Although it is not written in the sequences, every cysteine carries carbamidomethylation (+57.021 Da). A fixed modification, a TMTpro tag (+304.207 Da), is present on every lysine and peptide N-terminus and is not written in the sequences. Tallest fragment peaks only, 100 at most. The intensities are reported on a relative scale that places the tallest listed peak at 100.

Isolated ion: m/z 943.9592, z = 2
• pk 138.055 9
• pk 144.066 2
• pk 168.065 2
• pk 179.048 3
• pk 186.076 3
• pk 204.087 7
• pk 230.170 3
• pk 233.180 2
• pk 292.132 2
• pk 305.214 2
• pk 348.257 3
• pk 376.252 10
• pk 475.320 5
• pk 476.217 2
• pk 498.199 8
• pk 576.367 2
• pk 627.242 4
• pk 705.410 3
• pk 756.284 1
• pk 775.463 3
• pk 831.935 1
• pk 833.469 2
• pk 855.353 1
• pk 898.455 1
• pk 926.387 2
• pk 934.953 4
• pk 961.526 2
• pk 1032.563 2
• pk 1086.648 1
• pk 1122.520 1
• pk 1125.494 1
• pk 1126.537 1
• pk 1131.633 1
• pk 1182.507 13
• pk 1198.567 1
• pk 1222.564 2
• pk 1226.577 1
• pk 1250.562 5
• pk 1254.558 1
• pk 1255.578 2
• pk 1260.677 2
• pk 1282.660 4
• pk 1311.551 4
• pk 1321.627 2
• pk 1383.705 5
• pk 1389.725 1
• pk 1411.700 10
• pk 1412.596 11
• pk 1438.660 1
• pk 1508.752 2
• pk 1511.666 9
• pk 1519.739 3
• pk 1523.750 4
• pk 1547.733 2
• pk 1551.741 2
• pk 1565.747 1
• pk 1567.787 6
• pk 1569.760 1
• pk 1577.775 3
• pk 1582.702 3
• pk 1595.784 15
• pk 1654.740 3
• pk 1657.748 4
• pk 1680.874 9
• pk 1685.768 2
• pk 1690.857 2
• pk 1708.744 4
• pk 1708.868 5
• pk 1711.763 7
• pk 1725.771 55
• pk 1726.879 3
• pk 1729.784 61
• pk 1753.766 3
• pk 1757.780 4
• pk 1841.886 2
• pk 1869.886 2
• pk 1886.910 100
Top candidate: AVTEGAQAVEEPSIC with a sodium ion in place of a proton (+21.982 Da) (unlocalised) [very likely, 90%]
Protein match: NADH-ubiquinone oxidoreductase 75 kDa subunit, mitochondrial (Ndufs1, Q66HF1); Position in protein: 713-727; Organism: Rattus norvegicus; Measured neutral mass: 1885.904 Da
Fragment ions: 179.05 is y1 | 292.13 is y2 | 305.21 is whole tag | 348.26 is a1 | 376.25 is b1 | 475.32 is b2 | 476.22 is y4 | 576.37 is b3 | 627.24 is y5 | 705.41 is b4 | 756.28 is y6 | 833.47 is b6 | 855.35 is y7 | 926.39 is y8 | 934.95 is parent-H2O^2 | 961.53 is b7 | 1032.56 is b8 | 1125.49 is y10 | 1131.63 is b9 | 1182.51 is y11 | 1260.68 is b10 | 1311.55 is y12 | 1383.71 is a11 | 1411.70 is b11 | 1412.60 is y13 | 1508.75 is b12 | 1511.67 is y14 | 1567.79 is a13 | 1577.78 is b13-H2O | 1595.78 is b13 | 1680.87 is a14 | 1690.86 is b14-H2O | 1708.87 is b14 | 1886.91 is parent

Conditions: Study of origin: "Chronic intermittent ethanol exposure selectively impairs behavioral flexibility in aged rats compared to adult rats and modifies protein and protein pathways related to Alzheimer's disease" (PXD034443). The sample comes from Rattus norvegicus. Sample conditions: material: hippocampus; time: aged (70 weeks old at start); tmt mix: ethanol gavage and water gavage rats; fraction: 7. Proteolysis: trypsin. Instrument | Q Exactive HF.